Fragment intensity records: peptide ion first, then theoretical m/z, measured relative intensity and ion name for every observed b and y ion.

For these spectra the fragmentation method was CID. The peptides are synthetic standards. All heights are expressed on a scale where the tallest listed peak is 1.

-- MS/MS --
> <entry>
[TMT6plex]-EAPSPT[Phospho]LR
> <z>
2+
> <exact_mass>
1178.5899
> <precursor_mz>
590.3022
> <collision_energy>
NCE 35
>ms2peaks
175.119: 0.18 "y1" / 288.203: 1.00 "y2" / 359.213: 0.14 "b1"
375.681: 0.01 "y6^2" / 411.199: 0.08 "y7^2" / 430.250: 0.20 "b2"
469.217: 0.06 "y3" / 527.303: 0.09 "b3" / 566.270: 0.23 "y4"
614.335: 0.18 "b4" / 653.302: 0.05 "y5" / 711.387: 0.06 "b5"
750.355: 0.10 "y6" / 821.392: 0.06 "y7" / 892.401: 0.21 "b6"
1005.486: 0.16 "b7"

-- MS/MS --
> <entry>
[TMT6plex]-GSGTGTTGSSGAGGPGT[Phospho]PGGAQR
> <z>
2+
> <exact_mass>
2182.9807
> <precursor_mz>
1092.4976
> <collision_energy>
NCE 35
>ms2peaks
374.215: 0.03 "y3" / 431.236: 0.04 "y4" / 532.293: 0.01 "b4"
585.310: 0.86 "y6" / 589.314: 0.01 "b5" / 690.362: 0.03 "b6"
697.296: 0.01 "y16^2" / 747.820: 0.02 "y17^2" / 791.410: 0.03 "b7"
798.344: 0.01 "y18^2" / 823.346: 0.02 "y8" / 848.431: 0.04 "b8"
905.889: 0.02 "y21^2" / 920.399: 0.05 "y9" / 935.463: 0.04 "b9"
949.405: 0.06 "y22^2" / 977.420: 0.07 "y10" / 1022.495: 0.01 "b10"
1034.442: 1.00 "y11" / 1150.554: 0.06 "b12" / 1162.500: 0.02 "y13"
1207.575: 0.07 "b13" / 1264.597: 0.07 "b14" / 1393.586: 0.02 "y16"
1418.671: 0.02 "b16" / 1599.685: 0.02 "b17" / 1753.759: 0.05 "b19"
1810.781: 0.01 "b20"

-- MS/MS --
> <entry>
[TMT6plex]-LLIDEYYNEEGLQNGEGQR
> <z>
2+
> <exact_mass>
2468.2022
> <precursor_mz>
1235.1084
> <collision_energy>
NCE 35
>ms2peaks
343.254: 0.02 "b1" / 360.199: 0.05 "y3" / 456.338: 0.24 "b2"
489.242: 0.01 "y4" / 546.263: 0.07 "y5" / 569.422: 0.21 "b3"
660.306: 0.09 "y6" / 684.449: 1.00 "b4" / 788.365: 0.09 "y7"
813.492: 0.38 "b5" / 901.449: 0.06 "y8" / 958.470: 0.60 "y9"
976.555: 0.31 "b6" / 1063.985: 0.01 "y18^2" / 1087.513: 0.31 "y10"
1139.619: 0.28 "b7" / 1216.555: 0.18 "y11" / 1253.661: 0.12 "b8"
1330.598: 0.28 "y12" / 1382.704: 0.22 "b9" / 1493.661: 0.33 "y13"
1511.747: 0.31 "b10" / 1568.768: 0.09 "b11" / 1656.725: 0.25 "y14"
1681.852: 0.13 "b12" / 1785.767: 0.56 "y15" / 1809.911: 0.06 "b13"
1900.794: 0.25 "y16" / 1923.954: 0.03 "b14" / 1980.975: 0.02 "b15"

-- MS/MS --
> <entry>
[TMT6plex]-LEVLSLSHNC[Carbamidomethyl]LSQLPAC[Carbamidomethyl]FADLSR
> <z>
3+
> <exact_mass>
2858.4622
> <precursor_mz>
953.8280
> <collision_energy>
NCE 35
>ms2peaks
343.254: 0.05 "b1" / 375.235: 0.05 "y3" / 470.221: 0.01 "y8^2"
472.297: 0.08 "b2" / 490.262: 0.08 "y4" / 518.748: 0.03 "y9^2"
554.832: 0.09 "b8^2" / 561.299: 0.04 "y5" / 571.365: 0.05 "b3"
575.290: 0.05 "y10^2" / 611.853: 0.12 "b9^2" / 639.319: 0.04 "y11^2"
682.835: 0.05 "y12^2" / 684.449: 0.09 "b4" / 691.869: 0.31 "b10^2"
708.367: 0.07 "y6" / 739.377: 0.12 "y13^2" / 748.411: 0.30 "b11^2"
771.481: 0.15 "b5" / 791.927: 0.16 "b12^2" / 819.392: 0.11 "y14^2"
855.956: 0.42 "b13^2" / 868.398: 0.16 "y7" / 876.414: 0.08 "y15^2"
884.565: 0.15 "b6" / 912.498: 0.86 "b14^2" / 939.435: 0.36 "y8"
961.024: 0.05 "b15^2" / 971.597: 0.12 "b7" / 988.459: 0.07 "y17^2"
996.543: 0.07 "b16^2" / 1036.488: 1.00 "y9" / 1045.001: 0.07 "y18^2"
1076.558: 0.08 "b17^2" / 1088.517: 0.76 "y19^2" / 1108.656: 0.18 "b8"
1145.059: 0.07 "y20^2" / 1149.572: 0.23 "y10" / 1185.611: 0.12 "b19^2"
1194.594: 0.12 "y21^2" / 1222.699: 0.05 "b9" / 1243.125: 0.15 "b20^2"
1259.115: 0.07 "y22^2" / 1277.631: 0.09 "y11" / 1299.667: 0.04 "b21^2"
1343.182: 0.08 "b22^2" / 1364.663: 0.18 "y12" / 1477.747: 0.04 "y13"
1582.846: 0.03 "b12" / 1637.777: 0.04 "y14" / 1751.820: 0.12 "y15"
1823.989: 0.03 "b14"

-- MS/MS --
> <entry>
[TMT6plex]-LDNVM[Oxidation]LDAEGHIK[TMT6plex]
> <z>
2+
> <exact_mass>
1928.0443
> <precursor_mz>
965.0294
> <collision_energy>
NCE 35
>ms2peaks
343.254: 0.06 "b1" / 376.276: 0.38 "y1" / 458.281: 0.44 "b2"
489.360: 0.25 "y2" / 572.324: 0.12 "b3" / 626.419: 0.12 "y3"
671.393: 0.19 "b4" / 683.440: 0.44 "y4" / 812.483: 0.12 "y5"
818.428: 0.12 "b5" / 883.520: 1.00 "y6" / 931.512: 0.12 "b6"
998.547: 0.12 "y7" / 1046.539: 0.50 "b7" / 1111.631: 0.12 "y8"
1117.576: 0.06 "b8" / 1246.619: 0.19 "b9" / 1258.666: 0.12 "y9"
1440.699: 0.12 "b11" / 1471.778: 0.19 "y11" / 1553.783: 0.12 "b12"

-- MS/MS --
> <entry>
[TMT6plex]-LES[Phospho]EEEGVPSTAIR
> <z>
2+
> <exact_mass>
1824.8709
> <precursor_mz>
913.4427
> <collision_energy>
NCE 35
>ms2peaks
288.203: 0.01 "y2" / 343.254: 0.06 "b1" / 359.240: 0.02 "y3"
460.288: 0.02 "y4" / 472.297: 0.16 "b2" / 547.320: 0.03 "y5"
644.373: 1.00 "y6" / 743.441: 0.07 "y7" / 768.338: 0.02 "b4"
800.462: 0.39 "y8" / 897.380: 0.08 "b5" / 929.505: 0.23 "y9"
1026.423: 0.15 "b6" / 1058.548: 0.14 "y10" / 1083.444: 0.07 "b7"
1182.513: 0.61 "b8" / 1187.590: 0.23 "y11" / 1354.589: 0.05 "y12"
1651.766: 0.04 "b13"

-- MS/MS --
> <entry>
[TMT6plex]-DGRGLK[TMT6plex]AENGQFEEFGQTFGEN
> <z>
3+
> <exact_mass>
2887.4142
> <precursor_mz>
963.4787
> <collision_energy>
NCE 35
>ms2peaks
345.197: 0.45 "b1" / 466.193: 0.04 "y4" / 543.345: 0.05 "b6^2"
558.320: 0.02 "b3" / 567.241: 0.04 "y5" / 615.341: 0.04 "b4"
643.385: 0.29 "b8^2" / 700.407: 0.12 "b9^2" / 728.425: 0.07 "b5"
752.321: 0.02 "y7" / 792.947: 0.14 "b11^2" / 899.389: 0.09 "y8"
931.002: 0.37 "b13^2" / 995.523: 0.39 "b14^2" / 1028.432: 0.04 "y9"
1069.058: 0.45 "b15^2" / 1085.683: 0.02 "b6" / 1097.568: 0.30 "b16^2"
1161.598: 0.77 "b17^2" / 1212.121: 0.27 "b18^2" / 1272.620: 1.00 "y21^2"
1285.763: 0.18 "b8" / 1304.543: 0.02 "y11" / 1314.166: 0.11 "b20^2"
1378.688: 0.07 "b21^2"

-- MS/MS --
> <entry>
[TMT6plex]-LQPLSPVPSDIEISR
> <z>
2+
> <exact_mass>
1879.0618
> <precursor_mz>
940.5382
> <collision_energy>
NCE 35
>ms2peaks
343.254: 0.20 "b1" / 375.235: 0.08 "y3" / 471.313: 0.59 "b2"
504.278: 0.02 "y4" / 568.366: 0.04 "b3" / 600.317: 0.01 "y11^2"
617.362: 0.59 "y5" / 681.450: 0.20 "b4" / 732.389: 0.02 "y6"
768.482: 0.41 "b5" / 769.415: 0.08 "y14^2" / 819.421: 0.01 "y7"
865.534: 0.02 "b6" / 916.473: 0.29 "y8" / 964.603: 0.28 "b7"
1015.542: 0.02 "y9" / 1112.595: 0.44 "y10" / 1148.688: 0.02 "b9"
1199.627: 0.25 "y11" / 1263.715: 0.39 "b10" / 1312.711: 0.06 "y12"
1376.799: 0.03 "b11" / 1409.763: 1.00 "y13" / 1505.841: 0.09 "b12"
1537.822: 0.08 "y14" / 1618.925: 0.02 "b13" / 1705.957: 0.03 "b14"

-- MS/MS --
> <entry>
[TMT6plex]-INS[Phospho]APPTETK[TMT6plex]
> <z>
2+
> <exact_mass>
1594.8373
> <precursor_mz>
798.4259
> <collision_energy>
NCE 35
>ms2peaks
343.254: 0.10 "b1" / 376.276: 0.13 "y1" / 457.297: 0.13 "b2"
477.323: 0.17 "y2" / 570.281: 0.04 "y8^2" / 606.366: 0.05 "y3"
624.296: 0.01 "b3" / 627.302: 0.03 "y9^2" / 695.333: 0.06 "b4"
707.414: 0.02 "y4" / 804.466: 0.04 "y5" / 901.519: 1.00 "y6"
972.556: 0.53 "y7" / 1119.528: 0.07 "b8" / 1139.555: 0.03 "y8"
1220.576: 0.03 "b9" / 1253.598: 0.03 "y9"

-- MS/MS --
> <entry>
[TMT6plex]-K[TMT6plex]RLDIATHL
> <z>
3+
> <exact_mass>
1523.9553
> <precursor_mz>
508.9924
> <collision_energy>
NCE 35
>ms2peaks
269.161: 0.16 "y2" / 370.208: 0.05 "y3" / 372.268: 0.03 "b2^2"
428.810: 0.03 "b3^2" / 441.246: 0.38 "y4" / 486.324: 0.65 "b4^2"
542.866: 0.11 "b5^2" / 554.330: 0.14 "y5" / 578.384: 0.24 "b6^2"
587.428: 0.05 "b1" / 628.908: 1.00 "b7^2" / 697.438: 0.62 "b8^2"

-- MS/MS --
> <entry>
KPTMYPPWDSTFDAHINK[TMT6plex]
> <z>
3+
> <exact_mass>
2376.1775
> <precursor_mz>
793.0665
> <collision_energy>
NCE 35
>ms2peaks
229.625: 0.03 "b4^2" / 302.205: 0.02 "y3^2" / 359.683: 0.19 "b6^2"
370.734: 0.20 "y4^2" / 376.276: 0.90 "y1" / 406.253: 0.19 "y5^2"
408.210: 0.02 "b7^2" / 458.243: 0.25 "b4" / 463.766: 0.10 "y6^2"
490.319: 0.80 "y2" / 501.249: 0.09 "b8^2" / 537.301: 0.06 "y7^2"
558.763: 0.05 "b9^2" / 587.825: 0.08 "y8^2" / 602.279: 0.28 "b10^2"
603.403: 0.83 "y3" / 621.307: 1.00 "b5" / 631.341: 0.41 "y9^2"
652.803: 0.12 "b11^2" / 688.854: 0.09 "y10^2" / 718.359: 0.62 "b6"
726.337: 0.20 "b12^2" / 740.462: 0.69 "y4" / 781.894: 0.15 "y11^2"
783.850: 0.44 "b13^2" / 811.499: 0.23 "y5" / 815.412: 0.35 "b7"
819.369: 0.05 "b14^2" / 830.420: 0.12 "y12^2" / 878.946: 0.96 "y13^2"
887.898: 0.68 "b15^2" / 926.526: 0.24 "y6" / 944.440: 0.55 "b16^2"
960.478: 0.09 "y14^2" / 1001.491: 0.54 "b8" / 1073.594: 0.18 "y7"
1076.522: 0.05 "y16^2" / 1116.518: 0.31 "b9" / 1125.049: 0.03 "y17^2"
1174.642: 0.05 "y8" / 1203.550: 0.05 "b10" / 1261.674: 0.06 "y9"
1304.598: 0.05 "b11" / 1376.701: 0.02 "y10" / 1451.666: 0.05 "b12"
1566.693: 0.15 "b13" / 1637.730: 0.21 "b14" / 1756.886: 0.01 "y13"